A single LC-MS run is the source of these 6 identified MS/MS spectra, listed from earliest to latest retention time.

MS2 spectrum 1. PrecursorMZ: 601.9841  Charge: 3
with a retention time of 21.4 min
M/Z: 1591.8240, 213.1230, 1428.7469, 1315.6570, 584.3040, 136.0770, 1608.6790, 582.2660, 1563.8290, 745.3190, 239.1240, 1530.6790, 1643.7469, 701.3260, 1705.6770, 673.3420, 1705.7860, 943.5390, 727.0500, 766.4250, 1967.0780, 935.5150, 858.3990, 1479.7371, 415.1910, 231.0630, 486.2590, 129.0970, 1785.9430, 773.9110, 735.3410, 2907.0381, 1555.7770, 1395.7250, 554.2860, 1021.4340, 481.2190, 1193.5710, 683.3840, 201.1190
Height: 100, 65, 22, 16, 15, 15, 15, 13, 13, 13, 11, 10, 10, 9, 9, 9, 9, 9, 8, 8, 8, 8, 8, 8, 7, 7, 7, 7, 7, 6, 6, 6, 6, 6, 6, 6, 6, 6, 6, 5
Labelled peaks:
  213.1230 y2
  683.3840 b6
  943.5390 b8
  1315.6570 b11
  1428.7469 b12
  1591.8240 b13
  1563.8290 a13
  136.0770 immonium Y
ID: VPRKSDLFQEDLYPP
Confidence in the match: good
Monoisotopic mass: 1802.9203 Da
Bond coverage: 5 of 14
Protein: Coronin-1A (CORO1A, P31146)
Species: Homo sapiens

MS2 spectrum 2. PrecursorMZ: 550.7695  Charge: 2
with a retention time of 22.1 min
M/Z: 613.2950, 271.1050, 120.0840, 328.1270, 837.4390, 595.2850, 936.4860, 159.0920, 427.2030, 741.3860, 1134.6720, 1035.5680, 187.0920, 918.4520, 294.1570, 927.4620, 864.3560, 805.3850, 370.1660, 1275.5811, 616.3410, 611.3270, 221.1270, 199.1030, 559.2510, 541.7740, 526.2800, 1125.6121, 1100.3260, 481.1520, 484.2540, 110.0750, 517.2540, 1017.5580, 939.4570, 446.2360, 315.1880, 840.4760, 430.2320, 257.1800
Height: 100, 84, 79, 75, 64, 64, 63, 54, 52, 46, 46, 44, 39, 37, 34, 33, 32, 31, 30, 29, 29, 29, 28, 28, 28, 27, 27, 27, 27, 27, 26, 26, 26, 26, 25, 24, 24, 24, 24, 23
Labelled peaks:
  271.1050 y2
  328.1270 y3
  427.2030 y4
  526.2800 y5
  613.2950 y6
  741.3860 y7
  927.4620 y8
  484.2540 b8 2+
  595.2850 y6-H2O
  541.7740 precursor-H2O 2+
  294.1570 internal-VGH
  159.0920 immonium W
ID: [Acetyl]-MWKSVVGHD
Confidence in the match: firm
Monoisotopic mass: 1099.5121 Da
Bond coverage: 8 of 8
Protein: Hematopoietic lineage cell-specific protein (HCLS1, P14317)
Species: Homo sapiens

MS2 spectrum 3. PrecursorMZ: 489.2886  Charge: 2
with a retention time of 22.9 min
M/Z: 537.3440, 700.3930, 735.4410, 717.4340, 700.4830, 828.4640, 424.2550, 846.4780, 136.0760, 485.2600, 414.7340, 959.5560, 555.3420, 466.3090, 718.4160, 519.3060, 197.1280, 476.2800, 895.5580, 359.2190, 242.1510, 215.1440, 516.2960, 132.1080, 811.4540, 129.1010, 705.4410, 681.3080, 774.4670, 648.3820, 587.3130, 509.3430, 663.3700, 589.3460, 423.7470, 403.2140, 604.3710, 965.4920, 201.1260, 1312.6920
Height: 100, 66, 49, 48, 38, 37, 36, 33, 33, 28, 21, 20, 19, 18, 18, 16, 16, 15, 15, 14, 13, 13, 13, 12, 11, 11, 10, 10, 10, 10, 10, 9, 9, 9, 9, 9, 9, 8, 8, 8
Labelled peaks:
  735.4410 y6
  555.3420 b5
  718.4160 b6
  846.4780 b7
  423.7470 b7 2+
  242.1510 y2-H2O
  466.3090 b4-H2O
  537.3440 b5-H2O
  700.3930 b6-H2O
  828.4640 b7-H2O
  414.7340 b7-H2O 2+
  215.1440 a2
  136.0760 immonium Y
ID: ELKIAYQL
Confidence in the match: good
Monoisotopic mass: 976.5593 Da
Bond coverage: 4 of 7
Protein: Coatomer subunit beta' (COPB2, P35606)
Species: Homo sapiens

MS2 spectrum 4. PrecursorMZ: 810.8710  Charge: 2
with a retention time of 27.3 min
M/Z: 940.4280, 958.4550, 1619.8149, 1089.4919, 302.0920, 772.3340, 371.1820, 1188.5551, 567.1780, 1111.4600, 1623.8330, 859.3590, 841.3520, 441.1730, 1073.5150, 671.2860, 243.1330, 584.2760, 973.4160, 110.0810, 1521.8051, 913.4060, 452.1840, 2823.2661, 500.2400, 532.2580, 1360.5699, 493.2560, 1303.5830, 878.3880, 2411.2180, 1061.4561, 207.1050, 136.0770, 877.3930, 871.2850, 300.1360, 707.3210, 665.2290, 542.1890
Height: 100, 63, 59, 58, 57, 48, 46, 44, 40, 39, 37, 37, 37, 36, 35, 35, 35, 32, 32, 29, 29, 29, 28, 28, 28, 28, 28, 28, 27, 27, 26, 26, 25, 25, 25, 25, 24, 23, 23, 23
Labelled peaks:
  532.2580 y5
  671.2860 b6
  772.3340 b7
  859.3590 b8
  958.4550 b9
  1089.4919 b10
  1188.5551 b11
  1303.5830 b12
  1360.5699 b13
  243.1330 y2-H2O
  841.3520 b8-H2O
  940.4280 b9-H2O
  136.0770 immonium Y
ID: DPAHSYTSVMVDGEL
Confidence in the match: firm
Monoisotopic mass: 1619.7137 Da
Bond coverage: 8 of 14
Protein: Semaphorin-4D (SEMA4D, Q92854)
Species: Homo sapiens

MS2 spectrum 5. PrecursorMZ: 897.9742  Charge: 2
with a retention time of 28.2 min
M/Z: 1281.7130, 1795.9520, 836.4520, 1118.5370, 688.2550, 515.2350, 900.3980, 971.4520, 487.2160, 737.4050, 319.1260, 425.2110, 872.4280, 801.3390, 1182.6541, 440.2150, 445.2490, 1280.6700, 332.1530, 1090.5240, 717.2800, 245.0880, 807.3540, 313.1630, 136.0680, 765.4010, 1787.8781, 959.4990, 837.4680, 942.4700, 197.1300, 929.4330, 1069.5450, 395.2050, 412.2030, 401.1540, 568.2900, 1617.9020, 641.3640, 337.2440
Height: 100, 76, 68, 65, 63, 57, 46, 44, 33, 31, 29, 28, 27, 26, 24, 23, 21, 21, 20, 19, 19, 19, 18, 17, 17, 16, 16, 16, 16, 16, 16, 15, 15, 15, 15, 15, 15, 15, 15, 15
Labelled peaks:
  319.1260 y3
  515.2350 y5
  959.4990 y9
  765.4010 y14 2+
  395.2050 b4
  737.4050 b7
  836.4520 b8
  1280.6700 b12
  401.1540 y4-NH3
  942.4700 y9-NH3
  440.2150 internal-PVDQ
  445.2490 internal-PSFL
  641.3640 internal-PSFLPV
  837.4680 b8 isotope
ID: APPEDKVVPSFLPVDQG
Confidence in the match: good
Monoisotopic mass: 1793.9200 Da
Bond coverage: 6 of 16
Protein: Desmoglein-2 (DSG2, Q14126)
Species: Homo sapiens

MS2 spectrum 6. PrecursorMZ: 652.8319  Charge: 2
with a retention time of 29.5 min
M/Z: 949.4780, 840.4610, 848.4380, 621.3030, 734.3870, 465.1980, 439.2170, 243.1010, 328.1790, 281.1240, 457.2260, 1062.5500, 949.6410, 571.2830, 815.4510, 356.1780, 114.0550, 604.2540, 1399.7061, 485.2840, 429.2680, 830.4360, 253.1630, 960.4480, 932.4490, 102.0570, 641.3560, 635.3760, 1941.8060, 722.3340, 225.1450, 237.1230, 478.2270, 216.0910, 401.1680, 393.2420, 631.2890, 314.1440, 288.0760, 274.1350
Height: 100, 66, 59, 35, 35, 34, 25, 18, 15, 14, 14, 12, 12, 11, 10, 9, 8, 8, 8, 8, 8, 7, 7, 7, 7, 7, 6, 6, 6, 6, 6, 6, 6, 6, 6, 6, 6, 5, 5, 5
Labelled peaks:
  281.1240 y2
  465.1980 y4
  621.3030 y5
  734.3870 y6
  848.4380 y7
  949.4780 y8
  1062.5500 y9
  114.0550 b1
  243.1010 b2
  356.1780 b3
  457.2260 b4
  571.2830 b5
  840.4610 b7
  604.2540 y5-NH3
  830.4360 y7-H2O
  932.4490 y8-NH3
  439.2170 b4-H2O
  328.1790 a3
  485.2840 internal-TNIR
  102.0570 immonium E
ID: [Acetyl]-AEITNIRPSFD
Confidence in the match: firm
Monoisotopic mass: 1303.6408 Da
Bond coverage: 8 of 10
Protein: Synaptotagmin-11 (SYT11, Q9BT88)
Species: Homo sapiens

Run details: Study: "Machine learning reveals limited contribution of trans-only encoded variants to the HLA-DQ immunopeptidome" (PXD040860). Species of origin: Homo sapiens. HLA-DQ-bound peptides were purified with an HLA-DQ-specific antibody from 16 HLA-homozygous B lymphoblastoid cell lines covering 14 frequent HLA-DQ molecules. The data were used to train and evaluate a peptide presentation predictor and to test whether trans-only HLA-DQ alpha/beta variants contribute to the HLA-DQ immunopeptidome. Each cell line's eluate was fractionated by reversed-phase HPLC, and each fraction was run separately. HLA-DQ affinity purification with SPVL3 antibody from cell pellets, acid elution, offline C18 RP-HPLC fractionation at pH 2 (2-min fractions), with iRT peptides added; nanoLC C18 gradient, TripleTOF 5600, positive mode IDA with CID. Experimental condition: run type: fraction series; strain: IHW09023; material: HLA-homozygous B lymphoblastoid cells; medium: RPMI with 15% fetal bovine serum and sodium pyruvate; extract: HLA-DQ-bound peptides (SPVL3 antibody affinity eluate); fraction: RP-HPLC fraction 22. Enzyme field: none; sample not digested. These spectra were measured on TripleTOF 5600.